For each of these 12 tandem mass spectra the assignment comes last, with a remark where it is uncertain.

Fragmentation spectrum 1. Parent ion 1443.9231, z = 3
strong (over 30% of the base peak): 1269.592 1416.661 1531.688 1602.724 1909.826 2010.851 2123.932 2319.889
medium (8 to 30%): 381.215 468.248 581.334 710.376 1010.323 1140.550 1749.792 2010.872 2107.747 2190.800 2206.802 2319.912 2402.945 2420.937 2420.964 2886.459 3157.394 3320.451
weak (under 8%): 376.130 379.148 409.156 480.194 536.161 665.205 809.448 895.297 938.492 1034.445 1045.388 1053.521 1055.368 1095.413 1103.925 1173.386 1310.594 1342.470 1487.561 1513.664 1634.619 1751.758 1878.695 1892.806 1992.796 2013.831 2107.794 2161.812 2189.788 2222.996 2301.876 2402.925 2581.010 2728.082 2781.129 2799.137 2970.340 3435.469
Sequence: TC[Carbamidomethyl]NC[Carbamidomethyl]ETEDYGEKFDENDVITC[Carbamidomethyl]FAN[Deamidated]FESDEVELSYAK 98%
Modified residues: carbamidomethylation on C2, carbamidomethylation on C4, carbamidomethylation on C21 and deamidation on N24 | Chemical formula: C183H265N43O73S3 | Bonds covered: 26 of 35 | Observed mass: 4328.747 Da | Stretches of unproven order: T1-N3, T6-E7, G10-K12, D14-E15, N16-D17, Y34-K36
Fragment ions: 376.130: b3, 379.148: int(C[Carbamidomethyl]FA), 381.215: y3, 409.156: int(TC[Carbamidomethyl]F), 468.248: y4, 480.194: int(TC[Carbamidomethyl]FA), 536.161: b4, 581.334: y5, 665.205: b5, 710.376: y6, 809.448: y7, 895.297: b7, 938.492: y8, 1010.323: b8, 1045.388: b17-H2O(2+), 1053.521: y9, 1095.413: b18-NH3(2+), 1103.925: b18(2+), 1140.550: y10, 1173.386: b9, 1269.592: y11, 1416.661: y12, 1487.561: b12, 1513.664: y13-H2O, 1531.688: y13, 1602.724: y14, 1634.619: b13, 1749.792: y15, 1878.695: b15, 1892.806: y16-NH3, 1909.826: y16, 2010.872: y17, 2107.747: b17, 2123.932: y18, 2189.788: b18-NH3, 2190.800: b18-NH3 isotope, 2206.802: b18, 2301.876: b19-H2O, 2319.912: b19, 2402.945: b20-H2O, 2420.937: b20, 2581.010: b21, 2728.082: b22, 3157.394: y27, 3320.451: y28, 3435.469: y29

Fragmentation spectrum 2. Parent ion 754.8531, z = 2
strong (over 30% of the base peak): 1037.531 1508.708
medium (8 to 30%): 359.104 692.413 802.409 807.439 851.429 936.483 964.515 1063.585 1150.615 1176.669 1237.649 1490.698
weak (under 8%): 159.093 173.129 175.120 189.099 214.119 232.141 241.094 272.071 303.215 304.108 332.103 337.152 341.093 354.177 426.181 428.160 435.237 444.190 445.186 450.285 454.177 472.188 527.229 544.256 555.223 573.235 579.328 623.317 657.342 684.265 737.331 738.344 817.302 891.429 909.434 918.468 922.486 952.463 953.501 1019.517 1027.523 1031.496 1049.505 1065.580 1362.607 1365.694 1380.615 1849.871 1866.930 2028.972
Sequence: C[Pyro-carbamidomethyl]QSLTEDLEFRK 75%
Observed mass: 1507.692 Da
Fragment ions: 272.071: b2, 303.215: y2, 341.093: b3-H2O, 359.104: b3, 444.190: a4, 450.285: y3, 454.177: b4-H2O, 472.188: b4, 555.223: b5-H2O, 573.235: b5, 579.328: y4, 684.265: b6-H2O, 692.413: y5, 807.439: y6, 817.302: b7, 918.468: y7-H2O, 936.483: y7, 1019.517: y8-H2O, 1037.531: y8, 1150.615: y9, 1237.649: y10, 1362.607: b11, 1508.708: precursor

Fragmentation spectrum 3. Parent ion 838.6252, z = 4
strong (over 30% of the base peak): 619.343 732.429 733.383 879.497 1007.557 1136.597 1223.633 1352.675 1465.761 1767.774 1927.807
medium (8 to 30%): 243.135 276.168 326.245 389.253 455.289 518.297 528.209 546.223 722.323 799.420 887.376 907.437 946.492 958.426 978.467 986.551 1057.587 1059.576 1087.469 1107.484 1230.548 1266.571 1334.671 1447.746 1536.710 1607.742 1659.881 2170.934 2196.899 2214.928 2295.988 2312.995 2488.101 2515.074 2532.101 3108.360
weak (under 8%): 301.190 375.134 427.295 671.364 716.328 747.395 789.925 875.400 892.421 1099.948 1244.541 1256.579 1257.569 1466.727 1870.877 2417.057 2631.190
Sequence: TVMENFVAFVDK[Carbamyl]C[Carbamidomethyl]C[Carbamidomethyl]AADDKEAC[Carbamidomethyl]FAVEGPK 40%
Observed mass: 3350.472 Da
Fragment ions: 301.190: y3, 375.134: int(MEN), 722.323: b6, 747.395: y7, 875.400: b8-NH3, 892.421: b8, 907.437: y8, 978.467: y9, 1107.484: y19(2+), 1230.548: y21(2+), 1536.710: y14, 1607.742: y15, 1767.774: y16, 1927.807: y17, 2196.899: y19-NH3, 2295.988: y20-NH3, 2312.995: y20, 3108.360: b27

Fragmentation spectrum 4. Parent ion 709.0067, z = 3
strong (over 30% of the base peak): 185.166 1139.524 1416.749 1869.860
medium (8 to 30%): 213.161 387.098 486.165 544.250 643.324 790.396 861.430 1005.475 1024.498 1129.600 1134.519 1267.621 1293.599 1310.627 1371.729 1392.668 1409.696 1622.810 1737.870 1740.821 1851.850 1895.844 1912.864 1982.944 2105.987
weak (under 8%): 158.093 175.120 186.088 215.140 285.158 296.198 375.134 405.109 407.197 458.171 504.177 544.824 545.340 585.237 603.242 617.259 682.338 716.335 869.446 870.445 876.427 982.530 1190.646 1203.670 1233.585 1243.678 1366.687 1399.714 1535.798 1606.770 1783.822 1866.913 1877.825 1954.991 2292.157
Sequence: VIEC[Carbamidomethyl]DVVK[Carbamyl]DYAFVHMEK 90%
Modified residues: carbamidomethylation on C4 and carbamylation on K8 | Chemical formula: C94H145N23O29S2 | Bonds covered: 11 of 16 | Observed mass: 2123.998 Da | Stretches of unproven order: V1-I2, C4-D5, V13-H14, M15-K17
Fragment ions: 185.166: a2, 213.161: b2, 375.134: int(C[Carbamidomethyl]DV), 387.098: int(EC[Carbamidomethyl]D-H2O), 405.109: int(EC[Carbamidomethyl]D), 407.197: y3, 504.177: int(EC[Carbamidomethyl]DV), 617.259: b5, 643.324: y5, 716.335: b6, 790.396: y6, 861.430: y7, 1024.498: y8, 1139.524: y9, 1293.599: y10-NH3, 1310.627: y10, 1392.668: y11-NH3, 1409.696: y11, 1606.770: y13-NH3, 1783.822: y14, 1895.844: y15-NH3, 1912.864: y15

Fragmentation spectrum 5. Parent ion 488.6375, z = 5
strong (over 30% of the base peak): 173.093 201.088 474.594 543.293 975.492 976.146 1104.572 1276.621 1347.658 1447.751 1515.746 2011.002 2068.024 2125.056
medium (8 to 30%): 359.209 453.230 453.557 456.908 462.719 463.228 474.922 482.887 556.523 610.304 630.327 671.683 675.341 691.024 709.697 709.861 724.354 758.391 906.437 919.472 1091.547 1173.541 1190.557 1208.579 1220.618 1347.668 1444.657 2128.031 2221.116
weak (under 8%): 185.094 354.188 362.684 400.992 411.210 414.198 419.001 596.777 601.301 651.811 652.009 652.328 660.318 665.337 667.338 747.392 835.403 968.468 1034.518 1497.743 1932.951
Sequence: AEGGGGGGRPGAPAAGDGKTEQK[Carbamidomethyl]GGDK 20%; alternatively AEGGGGGGRPGAPAAGDGK[Carbamidomethyl]TEQKGGDK 10%
These differ only in where the modification sits.
Observed mass: 2438.151 Da
Fragment ions (best match): 173.093: a2, 201.088: b2, 462.719: b12(2+), 543.293: y5-H2O, 601.301: y11-H2O(2+), 610.304: y11(2+), 652.009: y20(3+), 665.337: y13-H2O(2+), 709.861: y14(2+), 906.437: b12-H2O, 1034.518: y22(2+), 1091.547: y24(2+), 1104.572: y10, 1276.621: y12, 1347.658: y13, 1497.743: y15-H2O, 1515.746: y15, 2011.002: y21, 2068.024: y22, 2125.056: y23

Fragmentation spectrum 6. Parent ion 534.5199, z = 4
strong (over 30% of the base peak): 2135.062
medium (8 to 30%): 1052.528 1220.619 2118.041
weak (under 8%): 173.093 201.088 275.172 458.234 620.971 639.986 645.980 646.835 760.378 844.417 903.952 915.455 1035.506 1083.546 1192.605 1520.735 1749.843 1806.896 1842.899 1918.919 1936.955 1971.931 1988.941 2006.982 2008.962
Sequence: KAEGGGGGGRPGAPAAGDGKT[Dehydrated]EQK 15%; alternatively KAEGGGGGGRPGAPAAGD[Dehydrated]GKTEQK 15%; alternatively KAEGGGGGGRPGAPAAGDGKTE[Dehydrated]QK 10%
These differ only in where the modification sits.
Observed mass: 2134.050 Da
Fragment ions (best match): 275.172: y2, 458.234: y9(2+), 620.971: b22(3+), 645.980: y22(3+), 844.417: y8, 903.952: y21(2+), 915.455: y9, 1035.506: b13-NH3, 1052.528: b13, 1083.546: y11, 1220.619: b15, 1520.735: b19, 1749.843: y20, 1806.896: y21, 1842.899: b22-H2O, 1918.919: y22-NH3, 1971.931: b23-NH3, 1988.941: b23, 2006.982: y23, 2135.062: precursor

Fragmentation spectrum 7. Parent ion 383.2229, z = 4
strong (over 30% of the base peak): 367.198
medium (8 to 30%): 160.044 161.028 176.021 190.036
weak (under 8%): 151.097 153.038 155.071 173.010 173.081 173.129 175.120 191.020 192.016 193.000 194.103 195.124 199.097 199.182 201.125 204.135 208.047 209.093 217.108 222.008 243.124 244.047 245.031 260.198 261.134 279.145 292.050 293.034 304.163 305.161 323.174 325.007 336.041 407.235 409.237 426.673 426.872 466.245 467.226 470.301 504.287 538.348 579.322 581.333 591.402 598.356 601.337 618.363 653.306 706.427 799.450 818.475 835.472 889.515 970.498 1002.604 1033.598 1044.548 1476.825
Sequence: LKHLVDEPQN[Ammonia-loss]LIK 30%; alternatively LKHLVDEPQ[Ammonia-loss]NLIK 5%
These differ only in where the modification sits.
Observed mass: 1528.862 Da
Fragment ions (best match): 260.198: y2, 409.237: b7-H2O(2+), 470.301: y4, 581.333: y5-NH3, 591.402: b5, 598.356: y5, 706.427: b6, 835.472: b7

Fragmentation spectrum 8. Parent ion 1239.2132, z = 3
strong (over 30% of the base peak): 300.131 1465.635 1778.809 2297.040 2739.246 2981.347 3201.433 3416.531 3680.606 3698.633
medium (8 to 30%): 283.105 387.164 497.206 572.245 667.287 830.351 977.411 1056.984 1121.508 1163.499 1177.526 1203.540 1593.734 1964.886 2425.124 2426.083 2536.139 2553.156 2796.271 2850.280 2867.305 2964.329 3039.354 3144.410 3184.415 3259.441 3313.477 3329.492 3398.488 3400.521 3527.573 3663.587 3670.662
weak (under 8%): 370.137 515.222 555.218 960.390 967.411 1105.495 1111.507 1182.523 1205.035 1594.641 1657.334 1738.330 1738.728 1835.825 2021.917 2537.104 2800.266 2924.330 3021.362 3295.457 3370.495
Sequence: [Carbamidomethyl]-NQSQGYNQWQQGQFWGQKPWSQHYHQGYY 40%
Observed mass: 3714.618 Da
Fragment ions: 283.105: b2-NH3, 300.131: b2, 370.137: b3-NH3, 387.164: b3, 515.222: b4, 555.218: b5-NH3, 572.245: b5, 667.287: y5, 830.351: y6, 960.390: b8-NH3, 967.411: y7, 977.411: b8, 1111.507: y17-H2O(2+), 1163.499: b9, 1465.635: y11, 1593.734: y12, 1778.809: y14, 1964.886: y15, 2297.040: y18, 2536.139: y20-NH3, 2553.156: y20, 2739.246: y21, 2850.280: y22-NH3, 2867.305: y22, 2964.329: y23-NH3, 2981.347: y23, 3144.410: y24, 3184.415: y25-NH3, 3201.433: y25, 3329.492: y26, 3398.488: y27-H2O, 3416.531: y27, 3527.573: y28-NH3

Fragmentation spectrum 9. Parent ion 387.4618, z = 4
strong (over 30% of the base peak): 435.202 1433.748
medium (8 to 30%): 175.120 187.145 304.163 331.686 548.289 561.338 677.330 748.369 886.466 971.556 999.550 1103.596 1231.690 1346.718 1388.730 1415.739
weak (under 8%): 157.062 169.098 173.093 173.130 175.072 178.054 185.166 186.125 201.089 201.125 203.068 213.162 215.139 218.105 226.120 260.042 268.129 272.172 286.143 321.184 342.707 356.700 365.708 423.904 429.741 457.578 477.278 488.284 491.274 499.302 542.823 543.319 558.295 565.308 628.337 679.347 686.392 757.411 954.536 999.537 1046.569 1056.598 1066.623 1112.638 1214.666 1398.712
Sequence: LSDK[Carbamidomethyl]GLKAELMER 35%; alternatively [Carbamidomethyl]-LSDKGLKAELMER 20%; alternatively LSDKGLK[Carbamidomethyl]AELMER 10%
These differ only in where the modification sits.
Observed mass: 1545.818 Da
Fragment ions (best match): 173.093: int(AE-CO), 173.130: a2, 175.072: int(SD-CO), 175.120: y1, 201.089: int(AE), 201.125: b2, 203.068: int(SD), 218.105: y3(2+), 304.163: y2, 435.202: y3, 491.274: b9-H2O(2+), 548.289: y4, 558.295: b5, 677.330: y5, 748.369: y6, 971.556: a9, 999.550: b9, 1046.569: y9, 1112.638: b10, 1214.666: y10-NH3, 1231.690: y10, 1346.718: y11, 1415.739: y12-H2O, 1433.748: y12

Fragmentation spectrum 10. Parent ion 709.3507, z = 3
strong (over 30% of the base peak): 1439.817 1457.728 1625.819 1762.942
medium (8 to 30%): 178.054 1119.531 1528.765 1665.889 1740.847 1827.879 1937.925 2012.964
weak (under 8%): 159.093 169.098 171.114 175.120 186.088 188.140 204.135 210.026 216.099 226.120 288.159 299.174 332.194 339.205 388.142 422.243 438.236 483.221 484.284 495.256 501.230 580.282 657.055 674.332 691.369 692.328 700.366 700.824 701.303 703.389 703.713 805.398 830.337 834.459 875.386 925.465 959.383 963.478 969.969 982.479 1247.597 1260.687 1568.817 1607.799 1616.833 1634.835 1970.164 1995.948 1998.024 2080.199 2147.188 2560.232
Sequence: unknown
Observed mass: 2125.030 Da

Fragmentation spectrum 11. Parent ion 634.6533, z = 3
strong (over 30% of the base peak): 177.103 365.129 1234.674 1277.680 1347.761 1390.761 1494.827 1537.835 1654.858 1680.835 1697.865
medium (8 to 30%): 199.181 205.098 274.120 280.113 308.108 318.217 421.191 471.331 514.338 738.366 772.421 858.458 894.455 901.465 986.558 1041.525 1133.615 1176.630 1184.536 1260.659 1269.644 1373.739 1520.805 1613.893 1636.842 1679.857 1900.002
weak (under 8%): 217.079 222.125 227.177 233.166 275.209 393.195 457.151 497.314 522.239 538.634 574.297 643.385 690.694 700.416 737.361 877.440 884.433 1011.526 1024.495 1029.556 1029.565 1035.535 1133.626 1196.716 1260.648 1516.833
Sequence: unassigned
Observed mass: 1900.938 Da

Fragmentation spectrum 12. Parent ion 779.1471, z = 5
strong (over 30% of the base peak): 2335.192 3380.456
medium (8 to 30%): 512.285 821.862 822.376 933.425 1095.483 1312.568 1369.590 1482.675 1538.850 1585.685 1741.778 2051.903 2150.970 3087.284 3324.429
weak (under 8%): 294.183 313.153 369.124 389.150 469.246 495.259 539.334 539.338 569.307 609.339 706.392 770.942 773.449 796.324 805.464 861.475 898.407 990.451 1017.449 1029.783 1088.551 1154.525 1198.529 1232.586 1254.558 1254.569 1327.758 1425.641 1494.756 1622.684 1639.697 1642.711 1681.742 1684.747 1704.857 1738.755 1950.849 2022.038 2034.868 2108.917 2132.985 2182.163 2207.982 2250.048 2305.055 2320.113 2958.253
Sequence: AKSPQPPVEEEDEHFDDTVVC[Carbamidomethyl]LDTYNC[Carbamidomethyl]DLH[Carbamidomethyl]FK 30%; alternatively AKSPQPPVEEEDEHFDDTVVC[Carbamidomethyl]LDTYNC[Carbamidomethyl]D[Carbamidomethyl]LHFK 5%
These differ only in where the modification sits.
Observed mass: 3890.699 Da
Fragment ions (best match): 294.183: y2, 313.153: int(SPQ), 389.150: int(C[Carbamidomethyl]LD), 495.259: b5-NH3, 512.285: b5, 609.339: b6, 706.392: b7, 805.464: b8, 821.862: y12(2+), 990.451: y7, 1017.449: b18-H2O(2+), 1254.558: y9, 1369.590: y10, 1482.675: y11, 1642.711: y12, 1681.742: y27-H2O(2+), 1741.778: y13, 1950.849: b17, 2034.868: b18-NH3, 2051.903: b18, 2150.970: b19, 2250.048: b20, 2958.253: y23, 3087.284: y24, 3380.456: y27

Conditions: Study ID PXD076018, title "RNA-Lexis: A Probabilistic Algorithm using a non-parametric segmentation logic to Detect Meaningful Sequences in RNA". Species: Homo sapiens. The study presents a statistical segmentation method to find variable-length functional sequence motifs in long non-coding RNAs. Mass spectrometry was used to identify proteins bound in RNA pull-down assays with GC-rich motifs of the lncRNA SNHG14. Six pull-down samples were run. RNA pull-down; on-bead reduction (DTT), alkylation (iodoacetamide) in urea, trypsin digestion overnight; Evosep One 30 samples/day (44 min) on 15 cm C18 column; Orbitrap Exploris 480, positive mode, top-20 HCD data-dependent acquisition. Digest: trypsin. Acquisition was done on Orbitrap Exploris 480. The software merged each recognised isotope cluster into one peak at charge 1.